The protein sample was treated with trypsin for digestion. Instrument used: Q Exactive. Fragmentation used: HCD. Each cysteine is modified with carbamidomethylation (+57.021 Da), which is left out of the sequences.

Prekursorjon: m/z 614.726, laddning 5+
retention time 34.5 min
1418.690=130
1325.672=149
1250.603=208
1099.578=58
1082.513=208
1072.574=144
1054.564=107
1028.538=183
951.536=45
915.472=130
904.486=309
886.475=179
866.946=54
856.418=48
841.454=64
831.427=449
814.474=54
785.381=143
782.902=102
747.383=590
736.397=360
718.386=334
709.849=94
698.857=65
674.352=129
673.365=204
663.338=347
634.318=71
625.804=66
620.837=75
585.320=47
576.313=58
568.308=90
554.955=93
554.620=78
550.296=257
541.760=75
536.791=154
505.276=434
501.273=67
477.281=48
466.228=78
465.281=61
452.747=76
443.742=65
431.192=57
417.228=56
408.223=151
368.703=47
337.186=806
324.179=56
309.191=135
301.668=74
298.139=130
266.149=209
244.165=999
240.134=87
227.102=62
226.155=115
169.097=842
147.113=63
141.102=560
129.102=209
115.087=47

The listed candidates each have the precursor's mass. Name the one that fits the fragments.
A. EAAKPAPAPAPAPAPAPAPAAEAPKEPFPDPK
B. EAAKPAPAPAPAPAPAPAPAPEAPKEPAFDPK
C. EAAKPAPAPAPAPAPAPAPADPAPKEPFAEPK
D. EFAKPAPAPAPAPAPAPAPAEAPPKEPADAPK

B (EAAKPAPAPAPAPAPAPAPAPEAPKEPAFDPK).

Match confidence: 0.99
Ion assignments: 244.165 y(2); 169.097 internal-PA; 337.186 internal-PAPA; 747.383 y(14)(2+); 141.102 internal-PA-CO; 831.427 y(16)(2+); 505.276 internal-PAPAPA; 736.397 b(8); 663.338 y(12)(2+); 718.386 b(8)-H2O; 904.486 b(10); 550.296 y(10)(2+); 129.102 y(1)-H2O; 266.149 internal-PAP; 1028.538 y(9); 886.475 b(10)-H2O; 536.791 b(12)(2+); 408.223 b(9)-H2O(2+); 1325.672 y(12); 1072.574 b(12); 785.381 y(7)-H2O; 298.139 internal-APE; 915.472 y(18)(2+); 674.352 y(6); 226.155 y(2)-H2O; 1054.564 b(12)-H2O; 782.902 y(15)(2+); 554.955 y(16)(3+) 13C; 568.308 b(6); 240.134 b(5)-H2O(2+); 466.228 internal-PAPEA; 554.620 y(16)(3+); 452.747 b(10)(2+); 620.837 b(14)(2+); 501.273 b(11)(2+); 443.742 b(10)-H2O(2+); 698.857 y(13)(2+); 147.113 y(1); 227.102 internal-PE; 576.313 b(13)-H2O(2+); 1099.578 y(10); 431.192 internal-PAFD; 324.179 b(7)-H2O(2+); 417.228 b(9)(2+); 866.946 y(17)(2+); 368.703 b(8)(2+); 585.320 b(13)(2+)